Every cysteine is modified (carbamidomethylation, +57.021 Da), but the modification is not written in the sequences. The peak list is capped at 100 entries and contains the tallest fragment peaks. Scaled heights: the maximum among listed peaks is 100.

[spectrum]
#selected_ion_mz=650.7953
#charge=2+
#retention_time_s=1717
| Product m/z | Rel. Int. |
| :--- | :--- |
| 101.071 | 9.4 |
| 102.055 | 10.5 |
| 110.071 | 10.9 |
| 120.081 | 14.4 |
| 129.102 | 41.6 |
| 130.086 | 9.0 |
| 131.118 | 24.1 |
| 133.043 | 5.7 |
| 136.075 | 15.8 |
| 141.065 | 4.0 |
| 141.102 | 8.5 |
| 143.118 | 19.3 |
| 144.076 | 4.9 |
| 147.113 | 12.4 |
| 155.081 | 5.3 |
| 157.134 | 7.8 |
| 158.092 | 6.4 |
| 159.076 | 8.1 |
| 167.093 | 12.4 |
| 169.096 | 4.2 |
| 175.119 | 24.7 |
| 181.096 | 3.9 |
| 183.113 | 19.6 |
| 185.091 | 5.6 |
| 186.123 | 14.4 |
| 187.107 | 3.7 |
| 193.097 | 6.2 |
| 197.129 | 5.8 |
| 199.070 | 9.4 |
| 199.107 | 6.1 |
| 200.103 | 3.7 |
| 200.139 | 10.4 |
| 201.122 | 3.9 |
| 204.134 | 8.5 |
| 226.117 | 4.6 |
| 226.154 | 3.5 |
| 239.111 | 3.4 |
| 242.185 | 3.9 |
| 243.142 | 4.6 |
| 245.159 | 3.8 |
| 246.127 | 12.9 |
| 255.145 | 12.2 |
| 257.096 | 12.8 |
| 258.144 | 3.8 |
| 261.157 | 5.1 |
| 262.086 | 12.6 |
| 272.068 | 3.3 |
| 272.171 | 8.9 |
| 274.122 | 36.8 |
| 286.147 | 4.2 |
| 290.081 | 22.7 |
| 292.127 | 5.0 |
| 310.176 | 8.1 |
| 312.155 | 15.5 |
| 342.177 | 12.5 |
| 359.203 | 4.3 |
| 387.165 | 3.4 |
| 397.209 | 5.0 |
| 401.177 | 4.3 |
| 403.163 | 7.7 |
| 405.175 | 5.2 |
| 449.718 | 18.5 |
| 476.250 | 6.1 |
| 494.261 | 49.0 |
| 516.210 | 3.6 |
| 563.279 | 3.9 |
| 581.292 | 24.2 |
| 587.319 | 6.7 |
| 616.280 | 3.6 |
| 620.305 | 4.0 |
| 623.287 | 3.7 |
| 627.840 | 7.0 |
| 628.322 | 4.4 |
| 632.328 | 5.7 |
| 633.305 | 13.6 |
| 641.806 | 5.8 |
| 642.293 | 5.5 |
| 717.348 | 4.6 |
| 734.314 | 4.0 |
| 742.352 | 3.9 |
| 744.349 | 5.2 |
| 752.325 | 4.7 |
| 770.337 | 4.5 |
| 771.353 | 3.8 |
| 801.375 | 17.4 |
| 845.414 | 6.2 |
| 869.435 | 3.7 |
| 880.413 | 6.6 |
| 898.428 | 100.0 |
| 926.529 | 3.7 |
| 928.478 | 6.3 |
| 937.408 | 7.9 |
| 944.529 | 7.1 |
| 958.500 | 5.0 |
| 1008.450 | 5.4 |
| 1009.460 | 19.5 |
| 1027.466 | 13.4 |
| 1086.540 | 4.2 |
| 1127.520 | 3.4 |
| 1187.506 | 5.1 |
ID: ICEPGYSPSYK
Confidence in the match: 0.99
Runners-up: none in contention
PTMs: only the fixed ones | Elemental formula: C58H85N13O19S | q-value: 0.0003 | Observed mass: 1299.576 Da | Residues the ladder does not order: none
Annotation: {"imm(E)": 102.06, "y1-H2O": 129.10, "y1-NH3": 130.09, "imm(C(cam))": 133.04, "imm(Y)": 136.08, "y1": 147.11, "a2": 246.13, "b2": 274.12, "y2": 310.18, "y3": 397.21, "b3": 403.16, "internal PGYS": 405.18, "y8^2+": 449.72, "y4-H2O": 476.25, "y4": 494.26, "y5-H2O": 563.28, "y5": 581.29, "y6": 744.35, "y7": 801.38, "y8-H2O": 880.41, "y8": 898.43, "y9-H2O": 1009.46, "y9": 1027.47, "y10": 1187.51}

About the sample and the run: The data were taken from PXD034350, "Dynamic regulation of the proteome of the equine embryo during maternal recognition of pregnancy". The sample was sourced from Equus caballus. The study examines how the proteome and transcriptome of the equine embryo change during maternal recognition of pregnancy. Embryos were collected by uterine flushing from mares on days 10 to 13 after ovulation, and proteins were compared mainly between small (≤5 mm) and large (≥7 mm) embryos. The sample: material: embryo (conceptus). The proteins had been digested by trypsin. Instrument used: Q Exactive HF. Fragmentation used: HCD.